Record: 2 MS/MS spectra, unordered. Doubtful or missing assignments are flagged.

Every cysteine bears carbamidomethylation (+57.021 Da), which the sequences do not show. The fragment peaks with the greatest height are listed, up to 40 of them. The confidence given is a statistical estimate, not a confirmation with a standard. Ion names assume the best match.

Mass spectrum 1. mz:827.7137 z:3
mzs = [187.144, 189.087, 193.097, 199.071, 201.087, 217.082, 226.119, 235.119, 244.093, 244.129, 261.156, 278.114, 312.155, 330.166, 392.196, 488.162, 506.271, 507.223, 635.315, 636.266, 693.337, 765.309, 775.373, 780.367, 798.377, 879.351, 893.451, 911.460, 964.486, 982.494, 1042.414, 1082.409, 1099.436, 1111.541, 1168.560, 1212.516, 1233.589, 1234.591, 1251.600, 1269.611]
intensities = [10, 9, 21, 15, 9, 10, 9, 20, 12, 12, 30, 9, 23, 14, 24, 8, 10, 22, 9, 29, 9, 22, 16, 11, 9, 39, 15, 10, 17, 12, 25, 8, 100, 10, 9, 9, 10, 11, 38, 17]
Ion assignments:
| m/z | ion |
|---|---|
| 261.156 | y2 +NK |
| 392.196 | y3 +M |
| 507.223 | y4 +D |
| 636.266 | y5 +E |
| 765.309 | y6 +E |
| 879.351 | y7 +N |
| 1042.414 | y8 +Y |
| 1099.436 | y9 +G |
| 1212.516 | y10 +I |
| 217.082 | b2 +ES |
| 330.166 | b3 +L |
| 798.377 | b7 |
| 911.460 | b8 +I |
| 982.494 | b9 +A |
| 1111.541 | b10 +E |
| 1168.560 | b11 +G |
| 1269.611 | b12 +T |
| 635.315 | b12(2+) |
| 244.129 | y2-NH3 |
| 1082.409 | y9-NH3 |
| 199.071 | b2-H2O |
| 312.155 | b3-H2O |
| 693.337 | b6-H2O |
| 780.367 | b7-H2O |
| 893.451 | b8-H2O |
| 964.486 | b9-H2O |
| 1251.600 | b12-H2O |
| 189.087 | a2 |
| 201.087 | internal AE |
| 235.119 | internal PH |
| 244.093 | internal NE |
| 278.114 | internal YN |
| 488.162 | internal NEED |
| 506.271 | internal PHSIA |
Assignment: ESLFPHSIAEGTIGYNEEDMNK
Assignment confidence: moderate

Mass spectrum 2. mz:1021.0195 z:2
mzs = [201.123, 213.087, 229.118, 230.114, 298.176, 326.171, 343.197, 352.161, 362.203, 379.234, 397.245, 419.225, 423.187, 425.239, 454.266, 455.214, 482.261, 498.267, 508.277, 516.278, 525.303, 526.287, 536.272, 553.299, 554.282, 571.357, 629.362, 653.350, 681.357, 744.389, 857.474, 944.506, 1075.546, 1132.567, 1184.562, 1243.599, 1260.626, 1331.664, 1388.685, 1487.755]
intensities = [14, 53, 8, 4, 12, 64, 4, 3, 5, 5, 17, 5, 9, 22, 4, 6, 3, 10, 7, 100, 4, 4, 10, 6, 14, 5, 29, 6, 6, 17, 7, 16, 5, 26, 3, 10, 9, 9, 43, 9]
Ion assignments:
| m/z | ion |
|---|---|
| 362.203 | y4 |
| 419.225 | y5 +G |
| 516.278 | y6 +P |
| 629.362 | y7 +L |
| 744.389 | y8 +D |
| 857.474 | y9 +I |
| 944.506 | y10 +S |
| 1075.546 | y11 +M |
| 1132.567 | y12 +G |
| 1260.626 | y13 +Q |
| 1331.664 | y14 +A |
| 1388.685 | y15 +G |
| 1487.755 | y16 +V |
| 229.118 | b2 +EV |
| 326.171 | b3 +P |
| 554.282 | b5 +DL |
| 653.350 | b6 +V |
| 1184.562 | b12 |
| 498.267 | y6-H2O |
| 1243.599 | y13-NH3 |
| 423.187 | b4-H2O |
| 536.272 | b5-H2O |
| 201.123 | a2 |
| 298.176 | a3 |
| 526.287 | a5 |
| 213.087 | internal PD |
| 425.239 | internal VPDL |
| 482.261 | internal PDLVG |
| 553.299 | internal PDLVGA |
Assignment: EVPDLVGAQGMSIDLPGGGTK
Assignment confidence: moderate

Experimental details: Enzyme used for proteolysis: trypsin. Recorded on Q Exactive.